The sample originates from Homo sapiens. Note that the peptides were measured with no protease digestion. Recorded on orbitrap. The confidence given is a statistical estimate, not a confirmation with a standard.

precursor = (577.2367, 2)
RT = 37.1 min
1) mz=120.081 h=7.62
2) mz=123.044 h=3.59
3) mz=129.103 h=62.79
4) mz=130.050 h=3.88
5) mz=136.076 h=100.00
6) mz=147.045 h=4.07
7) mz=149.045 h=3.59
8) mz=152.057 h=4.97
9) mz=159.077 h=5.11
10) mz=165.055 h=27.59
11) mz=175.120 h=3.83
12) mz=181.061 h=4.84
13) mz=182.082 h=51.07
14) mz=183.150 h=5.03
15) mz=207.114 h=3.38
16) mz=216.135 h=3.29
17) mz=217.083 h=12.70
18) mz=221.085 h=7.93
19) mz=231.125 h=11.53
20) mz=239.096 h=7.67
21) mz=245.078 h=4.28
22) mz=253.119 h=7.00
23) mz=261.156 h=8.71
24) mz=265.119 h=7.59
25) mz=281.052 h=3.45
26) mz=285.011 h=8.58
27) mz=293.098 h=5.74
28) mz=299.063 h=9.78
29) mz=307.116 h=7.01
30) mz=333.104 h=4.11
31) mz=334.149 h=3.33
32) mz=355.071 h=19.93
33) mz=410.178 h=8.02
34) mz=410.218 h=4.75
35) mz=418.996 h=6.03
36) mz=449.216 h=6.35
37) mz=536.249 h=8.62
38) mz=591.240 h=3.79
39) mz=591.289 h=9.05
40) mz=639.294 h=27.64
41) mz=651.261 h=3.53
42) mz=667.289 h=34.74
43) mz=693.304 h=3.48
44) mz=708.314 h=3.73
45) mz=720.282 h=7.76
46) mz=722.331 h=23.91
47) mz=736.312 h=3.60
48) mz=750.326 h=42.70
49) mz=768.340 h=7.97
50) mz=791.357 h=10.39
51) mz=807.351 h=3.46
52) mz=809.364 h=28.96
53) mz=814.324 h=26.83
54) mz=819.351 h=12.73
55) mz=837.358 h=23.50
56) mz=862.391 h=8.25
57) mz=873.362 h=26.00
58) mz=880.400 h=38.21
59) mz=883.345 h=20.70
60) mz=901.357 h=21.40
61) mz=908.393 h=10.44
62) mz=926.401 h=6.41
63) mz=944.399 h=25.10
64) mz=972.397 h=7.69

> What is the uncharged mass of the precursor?
Computed: 1152.459 Da. Method: (m/z − 1.00728) × 2.

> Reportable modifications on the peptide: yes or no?
Yes, it bears oxidation on M6.

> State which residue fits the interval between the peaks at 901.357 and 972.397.
The separation is 71.040, consistent with alanine (A) at residue mass 71.037.

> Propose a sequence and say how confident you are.
YERSMM[Oxidation]SAY (prob. 0.98)

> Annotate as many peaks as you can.
  136.076 Imm-Y
  182.082 y1
  253.119 y2
  265.119 a2
  334.149 b5^2
  449.216 b3
  536.249 b4
  639.294 a5
  667.289 b5
  750.326 b6-CH4SO
  814.324 b6
  837.358 b7-CH4SO
  873.362 a7
  883.345 b7-H2O
  901.357 b7
  908.393 b8-CH4SO
  926.401 y8-CH4SO
  944.399 a8
  972.397 b8

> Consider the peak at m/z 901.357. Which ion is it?
What appears at m/z 901.357 is b7, namely the first 7 residues (YERSMMS), charge 1+.

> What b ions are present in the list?
b3, b4, b5, b6, b7 and b8.